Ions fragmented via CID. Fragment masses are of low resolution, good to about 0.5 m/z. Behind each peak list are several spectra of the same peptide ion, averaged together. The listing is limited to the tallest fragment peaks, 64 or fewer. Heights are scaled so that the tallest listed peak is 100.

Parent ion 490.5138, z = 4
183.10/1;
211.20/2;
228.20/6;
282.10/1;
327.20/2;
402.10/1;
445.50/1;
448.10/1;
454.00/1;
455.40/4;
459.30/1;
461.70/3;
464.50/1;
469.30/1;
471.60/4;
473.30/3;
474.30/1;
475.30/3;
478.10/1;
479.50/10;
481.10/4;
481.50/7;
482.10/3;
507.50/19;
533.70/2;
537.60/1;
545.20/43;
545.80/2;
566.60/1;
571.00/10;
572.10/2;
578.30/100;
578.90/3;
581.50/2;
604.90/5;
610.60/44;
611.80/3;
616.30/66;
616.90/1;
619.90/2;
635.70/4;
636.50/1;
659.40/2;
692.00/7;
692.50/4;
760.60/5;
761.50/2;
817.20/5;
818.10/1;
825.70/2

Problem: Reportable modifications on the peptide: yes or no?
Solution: No.

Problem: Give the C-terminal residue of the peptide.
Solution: That is lysine (K).

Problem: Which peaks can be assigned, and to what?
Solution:
| m/z | ion |
|---|---|
| 228.20 | b2 |
| 327.20 | b3 |
| 461.70 | y11(3+) |
| 473.30 | y3 |
| 474.30 | y3 iso1 |
| 507.50 | y12(3+) |
| 545.20 | b9(2+) or y13(3+) |
| 571.00 | y9(2+) |
| 578.30 | y14(3+) |
| 616.30 | y15(3+) |
| 692.00 | y11(2+) |
| 760.60 | y12(2+) |
| 825.70 | b14(2+) |

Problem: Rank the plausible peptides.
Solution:
1. LNVLHLEIRPDEGYYK: almost certain, 99%

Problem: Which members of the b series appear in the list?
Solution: b2, b3 and b14.

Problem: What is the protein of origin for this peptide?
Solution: NEDD8-conjugating enzyme ubc12 (ubc12, O74549), residues 51 to 66.